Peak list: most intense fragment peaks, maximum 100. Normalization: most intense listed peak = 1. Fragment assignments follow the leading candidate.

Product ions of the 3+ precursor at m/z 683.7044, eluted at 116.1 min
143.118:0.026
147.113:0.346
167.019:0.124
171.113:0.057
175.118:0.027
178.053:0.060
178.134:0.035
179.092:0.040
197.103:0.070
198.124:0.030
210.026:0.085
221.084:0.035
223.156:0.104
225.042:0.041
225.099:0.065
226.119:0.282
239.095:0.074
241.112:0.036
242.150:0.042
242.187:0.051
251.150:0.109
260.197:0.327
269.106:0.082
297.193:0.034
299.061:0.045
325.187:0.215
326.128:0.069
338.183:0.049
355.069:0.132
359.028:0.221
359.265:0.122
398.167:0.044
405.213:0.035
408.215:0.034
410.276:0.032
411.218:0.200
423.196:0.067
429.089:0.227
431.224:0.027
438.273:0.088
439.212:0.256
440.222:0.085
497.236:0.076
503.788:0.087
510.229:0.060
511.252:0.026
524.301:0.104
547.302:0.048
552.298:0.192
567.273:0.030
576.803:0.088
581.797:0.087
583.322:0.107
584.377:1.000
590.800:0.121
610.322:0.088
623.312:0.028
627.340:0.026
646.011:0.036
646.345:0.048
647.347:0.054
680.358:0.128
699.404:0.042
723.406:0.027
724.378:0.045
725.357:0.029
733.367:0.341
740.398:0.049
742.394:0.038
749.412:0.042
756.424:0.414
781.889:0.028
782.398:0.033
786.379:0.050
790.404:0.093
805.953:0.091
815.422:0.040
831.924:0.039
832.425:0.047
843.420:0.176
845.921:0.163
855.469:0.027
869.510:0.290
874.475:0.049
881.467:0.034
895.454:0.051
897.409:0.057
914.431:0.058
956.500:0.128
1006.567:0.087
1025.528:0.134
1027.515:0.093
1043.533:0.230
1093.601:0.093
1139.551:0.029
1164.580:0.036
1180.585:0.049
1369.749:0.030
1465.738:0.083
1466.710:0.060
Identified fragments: y1 147.113; y2 260.197; y3 359.265; y5 584.377; y6 699.404; y7 756.424; y8 869.510; y9 1006.567; y9(2+) 503.788; y10 1093.601; y10(2+) 547.302; y12 1369.749; y13(2+) 749.412; y14(2+) 805.953; y15(2+) 874.475; y15(3+) 583.322; y17(3+) 646.011; b2 171.113; b4 439.212; b5 552.298; b6 680.358; b7 843.420; b8 956.500; b9 1043.533; b10 1180.585; b10(2+) 590.800; b11(2+) 647.347; b13 1465.738; b13(2+) 733.367; b14(2+) 781.889; b15(2+) 845.921; b16(2+) 895.454; y2-H2O 242.187; y13-H2O(2+) 740.398; b9-H2O 1025.528; b10-H2O(2+) 581.797; a2 143.118; a4 411.218; a5 524.301; a7 815.422; int(SH-CO) 197.103; int(PQ-CO) 198.124; int(HI-CO) 223.156; int(SH) 225.099; int(PQ) 226.119; int(MH-CO) 241.112; int(IQ) 242.150; int(HI) 251.150; int(MH) 269.106; int(PQV) 325.187; int(GMH) 326.128; int(LSH) 338.183; int(GDPQ) 398.167; int(IQY) 405.213; int(HLGD) 423.196; int(PQVL) 438.273; y17(3+) isotope 646.345; b14(2+) isotope 782.398
Best match: LGMHIQYLSHLGDPQVLK
ID confidence: 0.99
PTMs: none
Monoisotopic mass: 2048.0877 Da
Explained intensity: 74%
Bonds covered: 17 of 17
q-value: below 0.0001
Protein: Uncharacterized protein (LtaPh_2316300, A0A640KGG8)
Location: 661-678
Species: Leishmania tarentolae
Residues the ladder does not order: none

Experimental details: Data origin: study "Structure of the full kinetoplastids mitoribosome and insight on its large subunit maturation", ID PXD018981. The study's record names Leishmania tarentolae and Trypanosoma cruzi cruzi. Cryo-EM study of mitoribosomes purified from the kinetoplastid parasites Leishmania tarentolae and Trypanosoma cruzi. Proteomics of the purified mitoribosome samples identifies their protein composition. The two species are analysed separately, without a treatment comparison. Digest: trypsin. The spectra come from Q Exactive, and fragmentation was by HCD.